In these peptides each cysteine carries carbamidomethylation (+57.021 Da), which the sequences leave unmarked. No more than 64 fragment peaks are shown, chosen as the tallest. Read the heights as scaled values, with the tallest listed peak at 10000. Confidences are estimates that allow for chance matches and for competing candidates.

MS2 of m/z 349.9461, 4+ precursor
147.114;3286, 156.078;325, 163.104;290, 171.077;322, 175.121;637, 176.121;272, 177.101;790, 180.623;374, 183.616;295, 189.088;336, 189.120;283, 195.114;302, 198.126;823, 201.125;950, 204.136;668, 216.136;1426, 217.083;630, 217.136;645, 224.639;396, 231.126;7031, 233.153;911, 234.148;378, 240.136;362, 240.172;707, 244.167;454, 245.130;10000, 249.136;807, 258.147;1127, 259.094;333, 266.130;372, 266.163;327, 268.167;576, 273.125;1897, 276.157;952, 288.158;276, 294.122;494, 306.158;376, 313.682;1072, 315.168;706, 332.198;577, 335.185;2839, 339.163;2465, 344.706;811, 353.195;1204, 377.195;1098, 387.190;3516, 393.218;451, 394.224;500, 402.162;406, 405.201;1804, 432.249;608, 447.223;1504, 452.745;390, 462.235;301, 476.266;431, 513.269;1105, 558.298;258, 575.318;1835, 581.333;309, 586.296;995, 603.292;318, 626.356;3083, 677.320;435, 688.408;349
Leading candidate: KHGAVTDIKDQGK
ID confidence: 0.99
Error: +5.9 ppm; Explained intensity: 30%; Cleavages seen: 9 of 12; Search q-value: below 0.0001; Precursor neutral mass: 1395.755 Da; Order not shown by the fragments: K1-H2, G3-A4, T6-D7
Assignments: 147.114 [y1]; 204.136 [y2]; 332.198 [y3]; 447.223 [y4]; 575.318 [y5]; 288.158 [y5++]; 688.408 [y6]; 344.706 [y6++]; 452.745 [y8++]; 335.185 [y9+++]; 266.163 [b2]; 394.224 [b4]; 315.168 [y3-NH3]; 558.298 [y5-NH3]; 393.218 [y7-H2O++]; 249.136 [b2-NH3]; 306.158 [b3-NH3]; 377.195 [b4-NH3]; 476.266 [b5-NH3]; 387.190 [int AVTD]

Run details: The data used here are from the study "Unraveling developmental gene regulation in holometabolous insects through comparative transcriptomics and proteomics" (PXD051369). organism=Bombyx mori. The sample: material: whole animal; time: egg, freshly laid (white); stage: egg. Proteolysis: trypsin. Acquired on Orbitrap Exploris 480 with HCD.